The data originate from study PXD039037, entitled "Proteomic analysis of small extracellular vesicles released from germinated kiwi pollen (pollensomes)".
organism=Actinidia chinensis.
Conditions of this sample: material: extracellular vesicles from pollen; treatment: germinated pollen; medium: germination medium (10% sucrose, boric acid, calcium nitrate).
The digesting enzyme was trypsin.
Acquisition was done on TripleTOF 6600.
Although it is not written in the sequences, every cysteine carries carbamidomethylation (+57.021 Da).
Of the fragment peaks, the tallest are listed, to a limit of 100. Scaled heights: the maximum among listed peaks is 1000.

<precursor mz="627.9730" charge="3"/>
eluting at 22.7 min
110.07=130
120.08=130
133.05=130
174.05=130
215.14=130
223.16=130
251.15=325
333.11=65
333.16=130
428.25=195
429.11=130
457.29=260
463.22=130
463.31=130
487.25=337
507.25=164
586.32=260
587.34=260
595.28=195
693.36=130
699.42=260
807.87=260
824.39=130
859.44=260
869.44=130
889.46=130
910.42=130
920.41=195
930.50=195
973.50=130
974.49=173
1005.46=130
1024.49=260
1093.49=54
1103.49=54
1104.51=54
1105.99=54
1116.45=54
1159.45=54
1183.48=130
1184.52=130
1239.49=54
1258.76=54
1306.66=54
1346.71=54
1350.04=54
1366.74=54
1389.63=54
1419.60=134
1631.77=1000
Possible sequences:
1. HIVLDDSENCLEGRPK (near certain)
PTMs: only the fixed ones | Chemical formula: C78H128N24O28S | Intensity explained: 49% | Precursor neutral mass: 1880.897 Da | Residues whose order the peaks leave open: H1-I2, V3-L4, S7-E8, G13-K16
Peak labels:
mz,ion
457.29,y4
586.32,y5
699.42,y6
859.44,y7
973.50,y8
487.25,y8++
595.28,y10++
1419.60,y12
1631.77,y14
251.15,b2
693.36,b6
807.87,y14-NH3++
1005.46,b9-H2O
223.16,a2
110.07,imm. H